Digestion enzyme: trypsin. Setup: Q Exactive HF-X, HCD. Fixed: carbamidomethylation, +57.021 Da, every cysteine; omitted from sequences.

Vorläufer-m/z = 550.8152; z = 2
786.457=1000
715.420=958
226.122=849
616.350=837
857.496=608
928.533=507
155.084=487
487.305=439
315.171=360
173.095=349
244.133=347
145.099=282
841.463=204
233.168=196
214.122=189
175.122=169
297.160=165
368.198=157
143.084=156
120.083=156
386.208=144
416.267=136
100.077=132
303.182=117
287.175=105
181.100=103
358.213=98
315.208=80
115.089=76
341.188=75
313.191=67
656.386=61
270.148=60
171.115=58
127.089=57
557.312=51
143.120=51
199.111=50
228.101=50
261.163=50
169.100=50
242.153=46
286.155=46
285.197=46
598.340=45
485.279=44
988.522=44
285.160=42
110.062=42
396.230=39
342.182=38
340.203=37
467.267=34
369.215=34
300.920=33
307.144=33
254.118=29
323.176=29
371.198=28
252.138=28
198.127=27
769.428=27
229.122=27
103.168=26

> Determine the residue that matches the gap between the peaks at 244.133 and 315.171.
The distance between the peaks is 71.038, which fits the residue mass of alanine (A), 71.037.

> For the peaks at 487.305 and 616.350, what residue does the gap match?
The residue mass of glutamate (E) is 129.043, which matches the gap of 129.045.

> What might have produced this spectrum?
#1 ATAAAVEALQR 99%

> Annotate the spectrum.
786.457 = y7+, 715.420 = y6+, 226.122 = b3-H2O+, 616.350 = y5+, 857.496 = y8+, 928.533 = y9+, 155.084 = b2-H2O+, 487.305 = y4+, 315.171 = b4+, 173.095 = b2+, 244.133 = b3+, 145.099 = a2+, 214.122 = internal AAA, 175.122 = y1+, 297.160 = b4-H2O+, 368.198 = b5-H2O+, 143.084 = internal AA, 386.208 = b5+, 416.267 = y3+, 303.182 = y2+, 287.175 = a4+, 358.213 = y6++, 115.089 = internal AA-CO, 313.191 = internal ALQ, 171.115 = internal AV, 143.120 = internal AV-CO, 242.153 = internal LQ, 286.155 = y2-NH3+, 598.340 = y5-H2O+, 485.279 = b6+, 467.267 = b6-H2O+, 371.198 = internal AAVE, 769.428 = y7-NH3+, 229.122 = internal VE
Probable co-eluting peptide: LFGQVNQPAK, 2+, precursor 551.32. Ions: 261.163 = b2+, 315.208 = y3+, 557.312 = y5+, 656.386 = y6+, 841.463 = y8+